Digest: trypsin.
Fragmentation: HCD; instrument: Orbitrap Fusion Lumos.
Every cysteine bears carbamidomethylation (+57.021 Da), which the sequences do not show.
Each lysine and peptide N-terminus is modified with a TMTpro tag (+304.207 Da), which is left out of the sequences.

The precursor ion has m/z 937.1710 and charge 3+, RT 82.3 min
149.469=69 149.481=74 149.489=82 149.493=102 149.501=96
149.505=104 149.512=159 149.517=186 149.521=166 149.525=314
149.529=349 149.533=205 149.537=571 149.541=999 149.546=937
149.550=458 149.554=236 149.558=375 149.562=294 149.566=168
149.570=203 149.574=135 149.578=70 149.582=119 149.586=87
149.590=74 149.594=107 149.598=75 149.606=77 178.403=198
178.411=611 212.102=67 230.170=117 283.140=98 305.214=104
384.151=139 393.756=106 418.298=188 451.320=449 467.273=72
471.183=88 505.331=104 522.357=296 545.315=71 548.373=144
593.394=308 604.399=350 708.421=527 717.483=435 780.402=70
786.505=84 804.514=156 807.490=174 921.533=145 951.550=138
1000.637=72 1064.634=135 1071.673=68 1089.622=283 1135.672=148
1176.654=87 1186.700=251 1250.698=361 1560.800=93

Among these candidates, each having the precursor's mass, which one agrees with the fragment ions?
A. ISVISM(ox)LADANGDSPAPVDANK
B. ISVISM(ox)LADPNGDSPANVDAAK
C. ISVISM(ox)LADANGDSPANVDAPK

B

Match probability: 0.99
Assignments: 283.14 = int. PAN, 305.21 = intact tag, 384.15 = int. DPNG, 418.30 = b1, 451.32 = y1, 471.18 = int. PNGDS, 505.33 = b2, 522.36 = y2, 545.32 = y8++, 593.39 = y3, 604.40 = b3, 708.42 = y4, 717.48 = b4, 780.40 = y13++, 786.51 = b5-H2O, 804.51 = b5, 807.49 = y5, 921.53 = y6, 951.55 = b6, 1000.64 = b7-CH4SO, 1064.63 = b7, 1071.67 = b8-CH4SO, 1089.62 = y8, 1135.67 = b8, 1176.65 = y9, 1186.70 = b9-CH4SO, 1250.70 = b9